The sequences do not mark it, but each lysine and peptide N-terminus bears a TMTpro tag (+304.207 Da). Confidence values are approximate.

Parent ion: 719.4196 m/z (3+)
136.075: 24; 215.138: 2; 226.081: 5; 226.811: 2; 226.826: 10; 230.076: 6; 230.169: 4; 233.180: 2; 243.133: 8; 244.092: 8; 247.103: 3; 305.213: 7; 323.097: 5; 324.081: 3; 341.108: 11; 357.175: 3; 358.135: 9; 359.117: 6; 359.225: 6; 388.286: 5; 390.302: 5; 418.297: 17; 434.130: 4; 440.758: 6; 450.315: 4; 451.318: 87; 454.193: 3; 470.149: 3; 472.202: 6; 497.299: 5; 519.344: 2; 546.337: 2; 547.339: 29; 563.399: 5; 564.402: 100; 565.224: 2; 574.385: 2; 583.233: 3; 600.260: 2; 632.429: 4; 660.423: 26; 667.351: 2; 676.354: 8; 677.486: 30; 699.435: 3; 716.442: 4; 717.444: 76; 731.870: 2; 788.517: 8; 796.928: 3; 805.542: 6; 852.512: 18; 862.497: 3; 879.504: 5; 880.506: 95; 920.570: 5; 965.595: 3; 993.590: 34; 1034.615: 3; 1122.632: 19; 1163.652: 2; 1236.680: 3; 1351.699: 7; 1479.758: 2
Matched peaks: y1 at 451.318, y2 at 564.402, y3 at 677.486, y4 at 805.542, y5 at 920.570, y6 at 1034.615, y7 at 1163.652, b1 at 418.297, b2 at 547.339, b3 at 660.423, b4 at 717.444, b5 at 880.506, b6 at 993.590, b7 at 1122.632, b8 at 1236.680, b9 at 1351.699, b10 at 1479.758, y4-NH3 at 788.517, b4-H2O at 699.435, b5-H2O at 862.497, a1 at 390.302, a2 at 519.344, a3 at 632.429, a5 at 852.512, a6 at 965.595, internal EI-CO at 215.138, internal EN-H2O at 226.081, internal ND at 230.076, internal EI at 243.133, internal EN at 244.092, internal END-H2O at 341.108, internal LEN at 357.175, internal NDQ at 358.135, internal END at 359.117, internal LEND at 472.202, Y immonium at 136.075, cleaved tag at 305.213
Leading candidate: IEIGYLENDQLLK
Conf.: 0.99
Competing matches: none
Mods: only the fixed ones
Precursor mass error: -0.7 ppm
Bonds covered: 12 of 12
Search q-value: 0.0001
Neutral mass: 2155.237 Da
Stretches of unproven order: none

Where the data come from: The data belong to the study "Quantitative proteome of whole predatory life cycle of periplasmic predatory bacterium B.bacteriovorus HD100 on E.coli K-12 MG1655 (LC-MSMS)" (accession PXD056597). Source organism: Bdellovibrio bacteriovorus HD100. Experimental condition: strain: HD100 and K-12 MG1655; material: cell pellet; genotype: wild type; medium: Ca/HEPES buffer. Digestion was done with trypsin. Instrument for these spectra: Orbitrap Fusion Lumos.